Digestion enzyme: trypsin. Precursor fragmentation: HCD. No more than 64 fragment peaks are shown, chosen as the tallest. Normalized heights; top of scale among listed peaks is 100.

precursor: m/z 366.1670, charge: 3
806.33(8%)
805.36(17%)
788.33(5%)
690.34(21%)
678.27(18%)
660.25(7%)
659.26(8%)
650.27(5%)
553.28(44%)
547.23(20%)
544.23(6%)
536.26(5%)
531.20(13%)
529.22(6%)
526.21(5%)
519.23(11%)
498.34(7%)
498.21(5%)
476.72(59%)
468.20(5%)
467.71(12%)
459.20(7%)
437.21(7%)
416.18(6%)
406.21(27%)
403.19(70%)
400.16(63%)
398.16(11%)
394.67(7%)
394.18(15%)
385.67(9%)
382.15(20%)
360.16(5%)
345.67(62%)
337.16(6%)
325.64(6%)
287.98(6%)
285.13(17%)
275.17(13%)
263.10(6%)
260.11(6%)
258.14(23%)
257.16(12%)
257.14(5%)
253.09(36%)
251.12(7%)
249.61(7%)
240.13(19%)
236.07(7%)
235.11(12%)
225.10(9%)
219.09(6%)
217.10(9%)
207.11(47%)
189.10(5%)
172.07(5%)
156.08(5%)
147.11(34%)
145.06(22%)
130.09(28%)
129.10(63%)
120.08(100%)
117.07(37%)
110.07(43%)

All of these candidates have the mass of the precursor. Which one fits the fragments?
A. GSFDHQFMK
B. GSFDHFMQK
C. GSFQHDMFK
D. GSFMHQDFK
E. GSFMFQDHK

Pick B, GSFDHFMQK.

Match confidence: 0.99
Interpreted peaks: 120.08 immonium F; 403.19 y6²⁺; 400.16 int(FDH); 129.10 y1-H2O; 345.67 y5²⁺; 476.72 y7²⁺; 207.11 int(SF-CO); 553.28 y4; 110.07 immonium H; 117.07 a2; 253.09 int(DH); 147.11 y1; 130.09 y1-NH3; 406.21 y3; 258.14 y2-NH3; 145.06 b2; 690.34 y5; 547.23 int(FDHF); 805.36 y6; 285.13 int(HF); 394.18 y6-H2O²⁺; 275.17 y2; 531.20 int(DHFM); 235.11 int(SF); 257.16 y2-H2O; 467.71 y7-H2O²⁺; 225.10 int(DH-CO); 217.10 int(SF-H2O); 394.67 y6-NH3²⁺; 260.11 int(MQ); 544.23 int(HFMQ); 337.16 y5-NH3²⁺; 263.10 int(FD); 416.18 int(HFM); 536.26 y4-NH3; 468.20 y7-NH3²⁺; 257.14 int(HF-CO); 360.16 precursor-H2O³⁺; 526.21 b5-H2O